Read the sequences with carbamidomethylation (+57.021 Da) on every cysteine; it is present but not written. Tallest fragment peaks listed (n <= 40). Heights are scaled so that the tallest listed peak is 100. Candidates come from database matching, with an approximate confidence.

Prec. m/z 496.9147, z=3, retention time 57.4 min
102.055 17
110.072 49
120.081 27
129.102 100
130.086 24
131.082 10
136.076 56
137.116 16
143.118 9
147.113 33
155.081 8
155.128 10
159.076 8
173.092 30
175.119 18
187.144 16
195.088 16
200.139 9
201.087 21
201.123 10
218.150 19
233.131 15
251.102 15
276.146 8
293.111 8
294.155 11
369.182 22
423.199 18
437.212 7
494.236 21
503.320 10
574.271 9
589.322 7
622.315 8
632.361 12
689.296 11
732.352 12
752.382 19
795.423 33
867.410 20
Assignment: HGVEAKN[Deamidated]YEEIAK
Assignment confidence: 99%
Monoisotopic mass: 1487.7256 Da
Precursor mass error: -2.2 ppm
Bond coverage: 9 of 12
Protein match: Transmembrane emp24 domain-containing protein 10 (TMED10, P49755)
Location: 128-140
Measured neutral mass: 1487.722 Da
Peak annotations: 147.113 is y1; 218.150 is y2; 589.322 is y5; 752.382 is y6; 867.410 is y7; 195.088 is b2; 294.155 is b3; 423.199 is b4; 494.236 is b5; 369.182 is b7²⁺; 129.102 is y1-H2O; 130.086 is y1-NH3; 200.139 is y2-H2O; 201.123 is y2-NH3; 276.146 is b3-H2O; 173.092 is internal-EA-CO; 201.087 is internal-EA; 293.111 is internal-YE; 102.055 is E immonium; 110.072 is H immonium; 136.076 is Y immonium

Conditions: Organism: Homo sapiens. Recorded for this sample: material: prostate tissue, FFPE radical prostatectomy; method: Super-SILAC spike-in standard, Q Exactive; extract: whole cell protein extract, FASP digest, SAX fractionation. Cleavage enzyme: trypsin. Fragmentation by HCD.